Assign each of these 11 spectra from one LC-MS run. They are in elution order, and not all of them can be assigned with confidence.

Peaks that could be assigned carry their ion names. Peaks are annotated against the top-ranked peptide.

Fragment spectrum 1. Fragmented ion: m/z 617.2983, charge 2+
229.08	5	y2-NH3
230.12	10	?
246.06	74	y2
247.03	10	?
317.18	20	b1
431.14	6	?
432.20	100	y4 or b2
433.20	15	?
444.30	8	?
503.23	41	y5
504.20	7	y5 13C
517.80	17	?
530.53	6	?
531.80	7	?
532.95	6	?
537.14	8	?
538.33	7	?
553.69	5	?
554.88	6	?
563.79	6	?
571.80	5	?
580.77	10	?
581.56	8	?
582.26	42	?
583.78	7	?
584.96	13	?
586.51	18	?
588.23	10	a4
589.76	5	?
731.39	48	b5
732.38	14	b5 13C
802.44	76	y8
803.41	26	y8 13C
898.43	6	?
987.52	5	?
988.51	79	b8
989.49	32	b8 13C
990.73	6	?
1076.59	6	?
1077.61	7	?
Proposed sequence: [TMT6plex]-SDPSDAADAR
Match confidence: toss-up

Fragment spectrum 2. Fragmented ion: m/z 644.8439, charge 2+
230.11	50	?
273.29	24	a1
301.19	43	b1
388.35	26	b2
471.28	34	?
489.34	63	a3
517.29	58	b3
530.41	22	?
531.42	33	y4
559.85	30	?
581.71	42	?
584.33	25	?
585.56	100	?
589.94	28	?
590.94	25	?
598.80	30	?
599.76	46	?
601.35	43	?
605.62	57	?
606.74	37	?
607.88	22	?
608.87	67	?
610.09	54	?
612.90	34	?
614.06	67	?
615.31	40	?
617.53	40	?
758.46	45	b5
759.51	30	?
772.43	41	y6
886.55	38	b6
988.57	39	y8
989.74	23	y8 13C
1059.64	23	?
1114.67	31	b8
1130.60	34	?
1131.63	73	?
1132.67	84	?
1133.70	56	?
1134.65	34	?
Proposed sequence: [TMT6plex]-ASEQLQNNR
Match confidence: very likely
Backbone bonds with an ion: 6 of 8; Protein: Uncharacterized protein (PECAL_6P03500, A0A8J2T1F8); Location: 65-73; Order taken from the database: Q4-L5

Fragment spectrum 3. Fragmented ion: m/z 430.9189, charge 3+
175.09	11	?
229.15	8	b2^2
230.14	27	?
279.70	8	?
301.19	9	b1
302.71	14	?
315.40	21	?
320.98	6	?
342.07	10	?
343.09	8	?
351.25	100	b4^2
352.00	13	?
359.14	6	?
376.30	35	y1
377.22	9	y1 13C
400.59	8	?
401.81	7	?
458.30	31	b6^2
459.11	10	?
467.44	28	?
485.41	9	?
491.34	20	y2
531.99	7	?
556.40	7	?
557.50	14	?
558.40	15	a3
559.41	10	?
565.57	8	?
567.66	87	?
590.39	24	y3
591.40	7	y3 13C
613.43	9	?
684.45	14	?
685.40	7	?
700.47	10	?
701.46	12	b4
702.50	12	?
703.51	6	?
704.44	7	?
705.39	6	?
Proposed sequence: [TMT6plex]-AREDVDK[TMT6plex]
Match confidence: very likely
Backbone bonds with an ion: 5 of 6; Protein: PX domain-containing protein (PECAL_2P02510, A0A8J2WT43); Location: 346-352; Order taken from the database: E3-D4

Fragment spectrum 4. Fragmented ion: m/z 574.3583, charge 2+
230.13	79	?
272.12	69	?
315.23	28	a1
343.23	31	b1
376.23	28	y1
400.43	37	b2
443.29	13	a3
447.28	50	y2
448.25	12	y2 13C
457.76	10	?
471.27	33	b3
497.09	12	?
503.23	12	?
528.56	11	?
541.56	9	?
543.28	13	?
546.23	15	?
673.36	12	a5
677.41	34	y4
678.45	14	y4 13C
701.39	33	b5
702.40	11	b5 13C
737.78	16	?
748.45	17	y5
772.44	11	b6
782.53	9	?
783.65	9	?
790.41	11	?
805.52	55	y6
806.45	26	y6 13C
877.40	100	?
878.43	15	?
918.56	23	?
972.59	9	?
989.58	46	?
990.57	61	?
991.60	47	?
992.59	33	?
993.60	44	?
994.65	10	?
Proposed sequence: [TMT6plex]-LGATEAK[TMT6plex]
Match confidence: likely

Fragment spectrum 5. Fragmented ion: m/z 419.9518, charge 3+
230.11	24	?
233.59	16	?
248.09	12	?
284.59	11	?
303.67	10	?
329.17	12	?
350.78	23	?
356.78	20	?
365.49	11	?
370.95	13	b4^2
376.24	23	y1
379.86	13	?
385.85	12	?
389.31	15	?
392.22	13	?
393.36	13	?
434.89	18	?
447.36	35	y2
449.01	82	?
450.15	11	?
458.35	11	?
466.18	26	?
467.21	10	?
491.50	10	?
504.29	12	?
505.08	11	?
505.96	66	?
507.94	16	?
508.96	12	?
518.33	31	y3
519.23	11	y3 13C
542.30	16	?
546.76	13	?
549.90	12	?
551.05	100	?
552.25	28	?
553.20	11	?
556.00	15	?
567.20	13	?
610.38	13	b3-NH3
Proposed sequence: [TMT6plex]-RLQLAAK[TMT6plex]
Match confidence: likely
Competing matches: [TMT6plex]-AVGVRVAK[TMT6plex] (long shot)
The evidence is split between these peptides.

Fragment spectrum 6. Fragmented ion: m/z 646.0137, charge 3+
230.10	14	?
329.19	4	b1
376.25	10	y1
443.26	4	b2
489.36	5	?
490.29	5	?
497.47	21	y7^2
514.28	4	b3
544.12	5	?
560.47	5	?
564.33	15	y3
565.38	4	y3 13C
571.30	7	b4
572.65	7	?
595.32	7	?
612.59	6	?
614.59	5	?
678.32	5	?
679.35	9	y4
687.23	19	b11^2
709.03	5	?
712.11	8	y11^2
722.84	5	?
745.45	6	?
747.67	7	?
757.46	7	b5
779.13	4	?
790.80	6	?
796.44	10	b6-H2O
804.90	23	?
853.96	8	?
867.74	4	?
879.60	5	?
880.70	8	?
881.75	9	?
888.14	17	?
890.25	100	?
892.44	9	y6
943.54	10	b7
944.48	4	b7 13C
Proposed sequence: [TMT6plex]-VNAGWGETGRDSTK[TMT6plex]
Match confidence: very likely
Backbone bonds with an ion: 10 of 13; Order taken from the database: G6-E7, G9-R10, S12-T13

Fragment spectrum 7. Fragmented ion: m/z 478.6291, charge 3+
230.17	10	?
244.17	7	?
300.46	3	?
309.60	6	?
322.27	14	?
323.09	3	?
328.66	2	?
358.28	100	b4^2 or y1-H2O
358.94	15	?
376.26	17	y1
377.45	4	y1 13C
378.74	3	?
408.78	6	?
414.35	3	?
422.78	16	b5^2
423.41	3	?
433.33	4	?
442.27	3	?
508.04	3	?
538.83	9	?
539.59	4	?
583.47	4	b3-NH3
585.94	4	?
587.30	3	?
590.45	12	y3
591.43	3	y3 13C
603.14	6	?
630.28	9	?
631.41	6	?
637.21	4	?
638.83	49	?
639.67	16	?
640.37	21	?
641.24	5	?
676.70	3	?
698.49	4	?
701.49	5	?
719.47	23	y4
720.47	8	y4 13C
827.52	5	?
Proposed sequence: [TMT6plex]-TRIDELTK[TMT6plex]
Match confidence: very likely
Backbone bonds with an ion: 3 of 7; Order taken from the database: T1-D4, L6-T7

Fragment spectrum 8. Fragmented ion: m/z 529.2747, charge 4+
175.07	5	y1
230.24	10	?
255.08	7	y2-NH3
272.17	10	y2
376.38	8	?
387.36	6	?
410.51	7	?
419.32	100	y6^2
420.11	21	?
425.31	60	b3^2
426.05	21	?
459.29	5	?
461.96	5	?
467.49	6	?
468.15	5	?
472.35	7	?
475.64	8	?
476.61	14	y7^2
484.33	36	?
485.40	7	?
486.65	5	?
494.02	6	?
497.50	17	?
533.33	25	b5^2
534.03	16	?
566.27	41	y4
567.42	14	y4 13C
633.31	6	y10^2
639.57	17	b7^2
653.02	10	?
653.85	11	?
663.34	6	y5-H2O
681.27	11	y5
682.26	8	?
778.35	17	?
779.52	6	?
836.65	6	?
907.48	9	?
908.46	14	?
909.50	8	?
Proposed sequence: [TMT6plex]-FK[TMT6plex]DTDPDRDMYPR
Match confidence: near certain
Backbone bonds with an ion: 8 of 12; Protein: Tyrosinase copper-binding domain-containing protein (PECAL_1P33870, A0A8J2SFI9); Location: 350-362; Order taken from the database: F1-D3, T4-D5, M10-Y11

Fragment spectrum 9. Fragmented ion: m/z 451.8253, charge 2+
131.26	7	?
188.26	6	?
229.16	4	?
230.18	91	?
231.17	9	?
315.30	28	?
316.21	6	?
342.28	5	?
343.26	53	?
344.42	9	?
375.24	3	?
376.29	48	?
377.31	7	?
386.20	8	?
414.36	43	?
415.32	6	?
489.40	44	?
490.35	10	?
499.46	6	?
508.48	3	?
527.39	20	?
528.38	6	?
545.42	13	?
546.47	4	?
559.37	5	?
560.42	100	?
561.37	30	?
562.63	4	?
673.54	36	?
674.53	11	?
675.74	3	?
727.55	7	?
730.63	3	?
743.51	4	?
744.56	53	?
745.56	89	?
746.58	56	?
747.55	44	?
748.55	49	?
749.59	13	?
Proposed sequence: unknown

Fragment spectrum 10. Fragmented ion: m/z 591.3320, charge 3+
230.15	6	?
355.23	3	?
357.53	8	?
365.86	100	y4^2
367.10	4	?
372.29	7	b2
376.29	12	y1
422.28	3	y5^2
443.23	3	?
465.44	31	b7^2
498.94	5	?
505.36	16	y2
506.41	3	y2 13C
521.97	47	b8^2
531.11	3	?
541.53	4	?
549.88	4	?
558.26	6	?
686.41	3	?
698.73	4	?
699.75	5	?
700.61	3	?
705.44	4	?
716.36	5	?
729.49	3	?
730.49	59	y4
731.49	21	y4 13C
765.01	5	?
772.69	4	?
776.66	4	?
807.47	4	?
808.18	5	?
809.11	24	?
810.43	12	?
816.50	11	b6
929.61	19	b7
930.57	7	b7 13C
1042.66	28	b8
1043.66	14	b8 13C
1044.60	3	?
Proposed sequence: [TMT6plex]-AAEEADLIPQEK[TMT6plex]
Match confidence: very likely
Backbone bonds with an ion: 6 of 11; Order taken from the database: A1-A2, E3-D6, P9-Q10

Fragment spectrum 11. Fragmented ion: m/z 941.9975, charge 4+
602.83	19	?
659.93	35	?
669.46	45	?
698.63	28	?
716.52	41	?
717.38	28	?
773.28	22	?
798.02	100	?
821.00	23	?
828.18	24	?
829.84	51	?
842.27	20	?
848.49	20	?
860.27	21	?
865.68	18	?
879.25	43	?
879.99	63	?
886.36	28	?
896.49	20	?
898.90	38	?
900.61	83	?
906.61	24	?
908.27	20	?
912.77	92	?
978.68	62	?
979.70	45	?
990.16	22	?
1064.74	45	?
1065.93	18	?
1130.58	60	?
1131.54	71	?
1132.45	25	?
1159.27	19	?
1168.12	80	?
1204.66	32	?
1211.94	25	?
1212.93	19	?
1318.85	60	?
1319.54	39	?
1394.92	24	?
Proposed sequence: no confident match

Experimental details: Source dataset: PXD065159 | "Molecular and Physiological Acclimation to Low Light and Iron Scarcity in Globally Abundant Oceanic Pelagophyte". Sample origin: Pelagomonas calceolata. The study examines how the marine pelagophyte Pelagomonas calceolata acclimates to combined iron and light limitation. Cultures grown at high or low light and iron replete, deplete, or iron-resupplied were sampled at day and night for TMT-labelled proteomics, pooled into five TMT 10-plex sets with internal reference channels and fractionated by high-pH chromatography. Sample conditions: strain: CCMP1756; material: cells; medium: Aquil synthetic seawater; mixed conditions: iron replete, deplete and resupply at high and low light, day and night, plus pooled reference; fraction: 9. The proteins were cleaved with trypsin. The instrument was LTQ Orbitrap Velos, and the fragmentation method was CID. The fragment scans are low resolution (about ±0.5 m/z).